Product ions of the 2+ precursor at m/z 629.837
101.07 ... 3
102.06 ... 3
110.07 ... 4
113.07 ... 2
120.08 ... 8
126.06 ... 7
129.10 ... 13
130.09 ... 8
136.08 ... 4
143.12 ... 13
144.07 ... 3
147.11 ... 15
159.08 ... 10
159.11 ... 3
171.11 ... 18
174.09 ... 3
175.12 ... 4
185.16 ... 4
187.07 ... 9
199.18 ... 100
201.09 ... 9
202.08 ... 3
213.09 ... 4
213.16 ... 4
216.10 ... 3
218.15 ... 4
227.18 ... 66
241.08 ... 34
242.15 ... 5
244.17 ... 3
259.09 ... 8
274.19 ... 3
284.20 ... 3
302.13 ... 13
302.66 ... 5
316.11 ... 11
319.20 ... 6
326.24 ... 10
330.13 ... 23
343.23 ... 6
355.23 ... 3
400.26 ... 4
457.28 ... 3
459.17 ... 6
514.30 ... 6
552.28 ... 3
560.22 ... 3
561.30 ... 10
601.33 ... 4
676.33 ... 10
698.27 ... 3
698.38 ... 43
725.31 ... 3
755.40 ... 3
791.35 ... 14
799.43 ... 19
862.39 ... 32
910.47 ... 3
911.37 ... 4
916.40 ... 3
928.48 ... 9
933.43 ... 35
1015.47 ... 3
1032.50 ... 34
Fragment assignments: 147.11 is y(1)+; 218.15 is y(2)+; 319.20 is y(3)+; 561.30 is y(5)+; 676.33 is y(6)+; 791.35 is y(7)+; 862.39 is y(8)+; 933.43 is y(9)+; 1032.50 is y(10)+; 227.18 is b(2)+; 326.24 is b(3)+; 129.10 is y(1)-H2O+; 130.09 is y(1)-NH3+; 916.40 is y(9)-NH3+; 1015.47 is y(10)-NH3+; 199.18 is a(2)+; 143.12 is int VA-CO; 159.08 is int AD-CO; 171.11 is int VA; 185.16 is int IV-CO; 187.07 is int AD; 213.16 is int IV; 242.15 is int VAA; 284.20 is int IVA; 355.23 is int IVAA; 101.07 is imm Q
Best match: LIVAADDNQTAK (99%)
Mods: none
Intensity explained: 61%
Cleavages seen: 9 of 11

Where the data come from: Sample conditions: organism: mouse gut metagenome; material: faeces. Proteolysis: trypsin. Mass spectrometer: Q Exactive HF. Fragmentation method: HCD.